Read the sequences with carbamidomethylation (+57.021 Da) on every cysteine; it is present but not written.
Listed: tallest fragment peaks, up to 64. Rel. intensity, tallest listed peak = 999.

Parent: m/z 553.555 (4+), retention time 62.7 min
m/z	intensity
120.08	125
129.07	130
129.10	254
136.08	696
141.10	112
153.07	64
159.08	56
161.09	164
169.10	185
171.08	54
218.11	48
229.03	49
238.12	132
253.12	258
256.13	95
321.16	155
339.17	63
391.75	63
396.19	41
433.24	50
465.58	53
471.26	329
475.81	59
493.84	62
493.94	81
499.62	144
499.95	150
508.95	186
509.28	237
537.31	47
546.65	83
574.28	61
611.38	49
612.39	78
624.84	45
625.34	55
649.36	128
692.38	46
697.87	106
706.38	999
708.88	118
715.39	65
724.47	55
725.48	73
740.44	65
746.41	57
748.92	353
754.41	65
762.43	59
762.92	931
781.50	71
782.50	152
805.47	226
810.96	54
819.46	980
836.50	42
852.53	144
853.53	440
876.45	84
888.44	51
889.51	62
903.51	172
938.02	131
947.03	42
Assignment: KLW[Oxidation]RDGRGALQNIIPASTGAA
Probability: 0.35
Alternatives: none
Matched peaks: y2 161.09; y3 218.11; y7 574.28; b5 715.39; b11^2+ 649.36; b11^3+ 433.24; b12^2+ 706.38; b12^3+ 471.26; b13^2+ 762.92; b13^3+ 508.95; b14^2+ 819.46; b14^3+ 546.65; b16^2+ 903.51; b17^2+ 947.03; b12-17^2+ 697.87; b14-17^2+ 810.96; b17-18^2+ 938.02; int. GA 129.07; int. PA-28 141.10; int. AS 159.08; int. PA 169.10; int. PAS-18 238.12; int. PAS 256.13; b13^3+ 13C 509.28

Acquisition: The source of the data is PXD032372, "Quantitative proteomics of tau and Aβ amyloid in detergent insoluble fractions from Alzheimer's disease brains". Sampled organism(s): Homo sapiens. Conditions of this sample: material: frontal cortex; clinical group: Alzheimer's disease. Peptides were produced with Lys-N as the protease. Spectra were acquired by HCD fragmentation; the instrument was Orbitrap Eclipse.